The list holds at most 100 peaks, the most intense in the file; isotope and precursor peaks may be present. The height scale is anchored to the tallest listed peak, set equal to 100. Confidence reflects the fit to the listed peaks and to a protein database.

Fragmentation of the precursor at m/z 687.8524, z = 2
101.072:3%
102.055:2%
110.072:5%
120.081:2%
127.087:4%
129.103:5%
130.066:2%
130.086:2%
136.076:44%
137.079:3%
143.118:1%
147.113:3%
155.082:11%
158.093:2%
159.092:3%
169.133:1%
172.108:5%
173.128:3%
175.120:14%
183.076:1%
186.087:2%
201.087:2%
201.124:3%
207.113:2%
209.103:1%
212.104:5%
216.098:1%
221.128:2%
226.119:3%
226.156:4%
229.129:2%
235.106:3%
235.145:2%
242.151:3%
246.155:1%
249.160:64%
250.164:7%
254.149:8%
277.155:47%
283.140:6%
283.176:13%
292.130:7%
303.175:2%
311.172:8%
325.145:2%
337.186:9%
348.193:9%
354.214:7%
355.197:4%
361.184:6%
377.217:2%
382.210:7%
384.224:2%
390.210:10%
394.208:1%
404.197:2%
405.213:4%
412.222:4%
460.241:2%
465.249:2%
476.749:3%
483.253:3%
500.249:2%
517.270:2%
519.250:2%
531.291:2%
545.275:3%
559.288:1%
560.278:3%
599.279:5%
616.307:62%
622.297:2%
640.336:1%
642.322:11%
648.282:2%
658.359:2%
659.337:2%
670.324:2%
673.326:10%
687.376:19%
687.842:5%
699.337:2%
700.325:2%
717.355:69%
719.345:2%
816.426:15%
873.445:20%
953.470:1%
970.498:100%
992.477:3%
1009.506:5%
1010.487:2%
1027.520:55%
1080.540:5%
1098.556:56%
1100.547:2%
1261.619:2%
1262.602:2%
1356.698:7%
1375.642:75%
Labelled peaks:
- 175.12: y1
- 303.18: y2
- 390.21: y3
- 519.25: y4
- 616.31: y5
- 717.36: y6
- 816.43: y7
- 873.45: y8
- 970.50: y9
- 1027.52: y10
- 1098.56: y11
- 1261.62: y12
- 277.16: b2
- 348.19: b3
- 405.21: b4
- 559.29: b6
- 658.36: b7
- 158.09: y1-NH3
- 599.28: y5-NH3
- 699.34: y6-H2O
- 700.33: y6-NH3
- 953.47: y9-NH3
- 476.75: y9-H2O(2+)
- 1009.51: y10-H2O
- 1010.49: y10-NH3
- 1080.54: y11-H2O
- 249.16: a2
- 377.22: a4
- 531.29: a6
- 127.09: int(GP-CO)
- 155.08: int(GP)
- 173.13: int(VT-CO)
- 201.12: int(VT)
- 207.11: int(YA-CO)
- 212.10: int(GPG)
- 216.10: int(SQ)
- 226.12: int(AGP)
- 235.11: int(YA)
- 254.15: int(PGV)
- 283.14: int(AGPG)
- 292.13: int(YAG)
- 311.17: int(GPGV)
- 355.20: int(PGVT)
- 101.07: imm(Q)
- 102.06: imm(E)
- 136.08: imm(Y)
- 137.08: imm(Y) isotope
- 250.16: a2 isotope
Proposed peptide: IYAGPGVTPESQR
Confidence: secure
Competing matches: -
Molecular formula: C60H95N17O20; Precursor error: -2.7 ppm; Explained intensity: 72%; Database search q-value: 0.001; Species: Sordaria macrospora; Neutral mass: 1373.690 Da; Cleavage: one end was not made by the enzyme; Order taken from the database: none

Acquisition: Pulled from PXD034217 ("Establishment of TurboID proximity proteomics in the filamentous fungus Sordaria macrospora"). Source species: Sordaria macrospora. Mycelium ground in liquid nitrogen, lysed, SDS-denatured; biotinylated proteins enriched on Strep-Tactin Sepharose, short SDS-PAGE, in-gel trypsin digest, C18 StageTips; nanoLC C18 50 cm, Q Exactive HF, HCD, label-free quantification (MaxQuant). Recorded for this sample: material: mycelium; medium: Sordaria Westergaard's medium with 50 nM biotin and 40 mg/L arginine; time: 4 days growth; treatment: biotin boost 10 µM, 30 min; extract: biotin affinity purification (Strep-Tactin). The protein sample was treated with trypsin for digestion. Spectrometer: Q Exactive HF. The peak lists were processed by MaxQuant, which moves fragments of known charge to their 1+ m/z.